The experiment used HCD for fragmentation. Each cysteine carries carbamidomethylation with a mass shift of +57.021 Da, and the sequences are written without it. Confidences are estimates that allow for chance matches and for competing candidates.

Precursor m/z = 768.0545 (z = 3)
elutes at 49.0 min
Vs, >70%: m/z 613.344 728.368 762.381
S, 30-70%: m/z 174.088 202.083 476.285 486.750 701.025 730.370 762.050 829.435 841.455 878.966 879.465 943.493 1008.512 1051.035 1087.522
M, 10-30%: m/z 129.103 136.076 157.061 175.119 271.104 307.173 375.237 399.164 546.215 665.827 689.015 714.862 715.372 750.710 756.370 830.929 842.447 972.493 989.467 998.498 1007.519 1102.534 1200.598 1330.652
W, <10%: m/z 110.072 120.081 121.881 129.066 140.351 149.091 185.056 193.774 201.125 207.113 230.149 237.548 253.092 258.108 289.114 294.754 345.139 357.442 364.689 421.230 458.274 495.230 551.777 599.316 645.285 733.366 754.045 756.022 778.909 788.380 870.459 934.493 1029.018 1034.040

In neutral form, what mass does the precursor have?
First m/z − 1.00728, then × 3: 2301.142 Da.

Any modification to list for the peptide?
Negative.

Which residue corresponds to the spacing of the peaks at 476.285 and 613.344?
The gap is 137.059, which matches histidine (H), residue mass 137.059.

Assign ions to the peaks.
H immonium	110.072
a2	174.088
y1	175.119
b2-NH3	185.056
int(VT)	201.125
b2	202.083
int(TK)	230.149
int(DH)	253.092
int(QE)	258.108
b3-H2O	271.104
b3	289.114
y5++	307.173
int(SQE)	345.139
y6++	364.689
y3	375.237
b4-H2O	399.164
y7++	421.230
y4-H2O	458.274
y4	476.285
y8++	486.750
b9++	495.230
b5	546.215
b10++	551.777
b11-H2O++	599.316
y5	613.344
b6	645.285
b12++	665.827
y18+++	701.025
y12++	714.862
y6	728.368
precursor-H2O+++	762.050
precursor-NH3+++	762.381
y13++	778.909
y14++	829.435
y7	841.455
y15-NH3++	870.459
y15++	878.966
y15++ isotope	879.465
y16-H2O++	934.493
y16++	943.493
y8	972.493
b9	989.467
y17++	1007.519
y18++	1051.035
y9	1087.522
b10	1102.534
y10	1200.598
b12	1330.652

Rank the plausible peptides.
#1 NSSQEVTKDLLDMIDHTSIR 99%